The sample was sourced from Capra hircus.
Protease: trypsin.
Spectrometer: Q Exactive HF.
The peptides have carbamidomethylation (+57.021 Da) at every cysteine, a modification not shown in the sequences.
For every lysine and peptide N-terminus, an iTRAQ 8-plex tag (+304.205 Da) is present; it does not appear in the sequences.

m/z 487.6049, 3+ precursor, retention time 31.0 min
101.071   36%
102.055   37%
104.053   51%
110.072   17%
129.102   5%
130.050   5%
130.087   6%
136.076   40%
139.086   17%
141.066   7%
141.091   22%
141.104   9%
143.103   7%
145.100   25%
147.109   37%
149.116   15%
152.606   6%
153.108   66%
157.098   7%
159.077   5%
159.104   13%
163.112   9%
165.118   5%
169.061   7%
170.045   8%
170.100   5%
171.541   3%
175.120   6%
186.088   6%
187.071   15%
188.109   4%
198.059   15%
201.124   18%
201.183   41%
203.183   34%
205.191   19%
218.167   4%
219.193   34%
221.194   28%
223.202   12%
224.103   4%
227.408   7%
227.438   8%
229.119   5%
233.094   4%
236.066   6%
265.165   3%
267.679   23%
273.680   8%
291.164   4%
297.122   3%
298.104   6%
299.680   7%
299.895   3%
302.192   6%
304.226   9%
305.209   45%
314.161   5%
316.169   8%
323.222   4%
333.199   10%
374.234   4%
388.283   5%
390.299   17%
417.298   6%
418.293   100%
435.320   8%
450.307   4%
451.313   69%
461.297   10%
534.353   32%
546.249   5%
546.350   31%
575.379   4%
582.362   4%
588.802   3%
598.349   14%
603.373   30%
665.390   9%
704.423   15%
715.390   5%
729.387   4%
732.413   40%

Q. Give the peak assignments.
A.
| m/z | ion |
|---|---|
| 101.071 | Q immonium |
| 102.055 | E immonium |
| 104.053 | M immonium |
| 267.679 | y2-CH4SO^2 |
| 291.164 | y2-NH3^2 |
| 299.680 | y2^2 |
| 305.209 | cleaved tag |
| 390.299 | a1 |
| 418.293 | b1 |
| 451.313 | y1 |
| 534.353 | y2-CH4SO |
| 546.350 | b2 |
| 575.379 | a3 |
| 598.349 | y2 |
| 603.373 | b3 |
| 665.390 | y3-CH4SO |
| 704.423 | a4 |
| 715.390 | b4-NH3 |
| 729.387 | y3 |
| 732.413 | b4 |

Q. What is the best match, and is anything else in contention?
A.
  LQGEMM(ox)K (prob. 95%)

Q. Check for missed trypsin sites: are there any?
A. No.